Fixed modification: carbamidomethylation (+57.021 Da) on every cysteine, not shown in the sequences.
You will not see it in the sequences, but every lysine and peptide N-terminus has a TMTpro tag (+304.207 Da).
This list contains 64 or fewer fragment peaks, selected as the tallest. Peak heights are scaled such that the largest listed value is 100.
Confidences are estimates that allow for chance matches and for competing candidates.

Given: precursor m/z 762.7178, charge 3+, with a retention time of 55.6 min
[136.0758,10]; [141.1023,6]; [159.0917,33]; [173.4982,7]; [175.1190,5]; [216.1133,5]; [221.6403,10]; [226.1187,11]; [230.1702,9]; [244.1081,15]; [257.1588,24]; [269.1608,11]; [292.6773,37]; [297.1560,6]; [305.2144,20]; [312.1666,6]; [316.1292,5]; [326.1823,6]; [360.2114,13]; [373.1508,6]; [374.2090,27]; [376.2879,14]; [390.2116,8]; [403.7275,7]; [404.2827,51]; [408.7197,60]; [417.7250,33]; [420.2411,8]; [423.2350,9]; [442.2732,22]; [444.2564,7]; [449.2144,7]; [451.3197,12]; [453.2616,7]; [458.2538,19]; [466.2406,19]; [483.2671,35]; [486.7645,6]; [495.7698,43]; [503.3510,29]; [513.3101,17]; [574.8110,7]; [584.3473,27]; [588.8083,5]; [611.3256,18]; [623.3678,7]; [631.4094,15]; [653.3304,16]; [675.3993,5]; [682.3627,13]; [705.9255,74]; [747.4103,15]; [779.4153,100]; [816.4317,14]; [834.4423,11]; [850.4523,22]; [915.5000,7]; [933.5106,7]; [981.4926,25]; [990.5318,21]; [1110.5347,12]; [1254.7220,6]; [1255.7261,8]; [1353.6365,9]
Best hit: HAAYSVGWEMAPAGAPGPGR
Probability correct: 99%
Other candidates: -
Mods: only the fixed ones | Monoisotopic mass: 2285.1336 Da | Precursor mass error: -0.9 ppm | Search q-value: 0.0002 | From protein: Immunoglobulin superfamily member 8 (Igsf8, A0A8I6ANQ3)
Fragment matches: [(136.0758, "Y immonium"), (159.0917, "W immonium"), (175.1190, "y1"), (216.1133, "internal GW-CO"), (221.6403, "b1^2"), (226.1187, "internal PAG"), (244.1081, "internal GW"), (257.1588, "b2^2"), (292.6773, "b3^2"), (297.1560, "internal APAG"), (305.2144, "whole tag"), (312.1666, "y3-NH3"), (316.1292, "internal WE"), (373.1508, "internal GWE"), (374.2090, "b4^2"), (390.2116, "y9^2"), (408.7197, "b5-H2O^2"), (417.7250, "b5^2"), (442.2732, "b1"), (458.2538, "b6-H2O^2"), (466.2406, "y5-NH3"), (483.2671, "y5"), (486.7645, "b7-H2O^2"), (495.7698, "b7^2"), (513.3101, "b2"), (584.3473, "b3"), (588.8083, "b8^2"), (611.3256, "y7"), (653.3304, "b9^2"), (682.3627, "y8"), (747.4103, "b4"), (779.4153, "y9"), (816.4317, "b5-H2O"), (834.4423, "b5"), (850.4523, "y10"), (915.5000, "b6-H2O"), (933.5106, "b6"), (981.4926, "y11"), (990.5318, "b7"), (1110.5347, "y12"), (1353.6365, "y14")]

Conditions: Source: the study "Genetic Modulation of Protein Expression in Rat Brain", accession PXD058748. Taxonomy: Rattus norvegicus. Conditions of this sample: material: whole brain. Proteolysis: trypsin. For these measurements the instrument was Orbitrap Fusion and fragmentation was done by HCD.